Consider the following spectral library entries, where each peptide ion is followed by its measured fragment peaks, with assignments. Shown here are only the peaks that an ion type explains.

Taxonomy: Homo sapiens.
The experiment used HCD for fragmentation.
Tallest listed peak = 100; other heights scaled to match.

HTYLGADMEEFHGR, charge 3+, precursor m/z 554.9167
'110.0718' '100' "imm. H", '120.0811' '46' "imm. F", '136.0757' '11' "imm. Y", '175.1205' '11' "y1", '195.0880' '8' "int(HG)", '232.1411' '55' "y2", '239.1149' '67' "b2", '369.2015' '42' "y3", '516.2677' '80' "y4", '572.2837' '14' "b5"
'643.3174' '13' "b6", '645.3093' '90' "y5", '740.3345' '42' "b7-18", '758.3448' '74' "b7", '774.3506' '74' "y6", '1148.4711' '16' "y10"
Certainty: very strong

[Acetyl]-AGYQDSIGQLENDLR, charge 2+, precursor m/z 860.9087
'101.0712' '5' "imm. Q", '136.0755' '100' "imm. Y", '171.0753' '4' "b2", '175.1187' '20' "y1", '193.0963' '25' "int(GY-28)", '201.1227' '3' "int(SI)", '221.0922' '5' "int(GY)", '244.0918' '13' "int(QD)", '288.2021' '41' "y2", '292.1280' '7' "int(YQ)"
'306.1461' '25' "a3", '313.1133' '20' "int(QDS-18)", '331.1232' '4' "int(QDS)", '334.1378' '30' "b3", '462.1963' '4' "b4", '517.2704' '15' "y4", '759.3985' '7' "y6", '944.4799' '55' "y8", '1057.5509' '6' "y9", '1144.5839' '15' "y10"
'1259.6083' '14' "y11"
Certainty: very strong

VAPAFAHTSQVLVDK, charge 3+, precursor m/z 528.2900
'110.0721' '44' "imm. H", '120.0814' '39' "imm. F", '129.1026' '58' "y1-18", '130.0867' '42' "y1-17", '141.1026' '71' "int(AP-28)", '143.1183' '100' "a2", '147.1129' '62' "y1", '169.0975' '65' "int(AP)", '171.1132' '60' "b2", '244.1299' '8' "y2-18"
'262.1407' '92' "y2", '316.1676' '34' "int(PAF)", '361.2087' '48' "y3", '387.2030' '21' "int(APAF)", '471.5924' '37' "y13^3", '474.2970' '31' "y4", '504.7794' '36' "y9-18^2", '513.7856' '47' "y9^2", '524.2625' '22' "int(PAFAH)", '540.2999' '8' "y10-18^2"
'573.3616' '18' "y5", '613.8323' '21' "y11-18^2", '622.8361' '28' "y11^2", '649.3503' '49' "y12-18^2", '658.3554' '29' "y12^2", '684.4000' '9' "y6-17", '701.4172' '9' "y6", '706.8831' '31' "y13^2", '788.4564' '41' "y7", '889.4972' '52' "y8"
'1026.5623' '23' "y9"
Certainty: very strong

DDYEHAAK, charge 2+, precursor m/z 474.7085
'110.0719' '21' "imm. H", '129.1029' '42' "y1-18", '130.0869' '25' "y1-17", '136.0763' '100' "imm. Y", '147.1134' '36' "y1", '200.1403' '3' "y2-18", '201.1237' '3' "y2-17", '203.0670' '36' "a2", '209.1043' '22' "int(HA)", '218.1508' '16' "y2"
'231.0624' '26' "b2", '249.0986' '6' "int(EH-18)", '265.1190' '6' "int(YE-28)", '267.1100' '11' "int(EH)", '280.1411' '7' "int(HAA)", '289.1884' '32' "y3", '293.1139' '8' "int(YE)", '320.1366' '7' "int(EHA-18)", '338.1469' '13' "int(EHA)", '359.6812' '41' "y6^2"
'366.1411' '5' "b6^2", '394.1266' '6' "b3", '409.1834' '12' "int(EHAA)", '417.1948' '22' "y7^2", '426.2477' '51' "y4", '430.1724' '16' "int(YEH)", '501.2107' '14' "int(YEHA)", '537.2825' '19' "y5-18", '555.2910' '53' "y5", '632.2363' '7' "a5"
'660.2293' '14' "b5", '703.2750' '3' "a6", '718.3541' '60' "y6", '731.2615' '15' "b6", '784.2921' '5' "b7-18", '802.3012' '8' "b7", '833.3758' '9' "y7"
Certainty: very strong

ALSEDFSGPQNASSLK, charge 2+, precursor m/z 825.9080
'101.0719' '4' "imm. Q", '120.0817' '14' "imm. F", '129.1031' '11' "y1-18", '130.0871' '9' "y1-17", '147.1137' '22' "y1", '157.1345' '54' "a2", '185.1296' '40' "b2", '189.0879' '9' "int(SE-28)", '199.0727' '4' "int(SE-18)", '201.1246' '6' "int(LS)"
'217.0834' '19' "int(SE)", '235.1092' '7' "int(FS)", '245.0784' '5' "int(ED)", '254.1511' '12' "b3-18", '260.1982' '7' "y2", '272.1619' '17' "b3", '314.1003' '5' "int(SED-18)", '332.1105' '40' "int(SED)", '347.2310' '12' "y3", '383.1943' '7' "b4-18"
'434.2635' '20' "y4", '445.1958' '5' "int(LSED)", '479.1796' '6' "int(SEDF)", '494.7588' '4' "y10^2", '498.2226' '9' "b5-18", '505.3014' '13' "y5", '516.2337' '10' "b5", '619.3450' '15' "y6", '645.2913' '5' "b6-18", '663.3035' '6' "b6"
'844.4576' '49' "y8", '884.4581' '4' "y9-17", '901.4794' '93' "y9", '970.5005' '5' "y10-18", '971.4919' '5' "y10-17", '988.5122' '100' "y10", '1135.5817' '42' "y11", '1250.6085' '39' "y12", '1379.6505' '12' "y13", '1466.6852' '30' "y14"
Certainty: very strong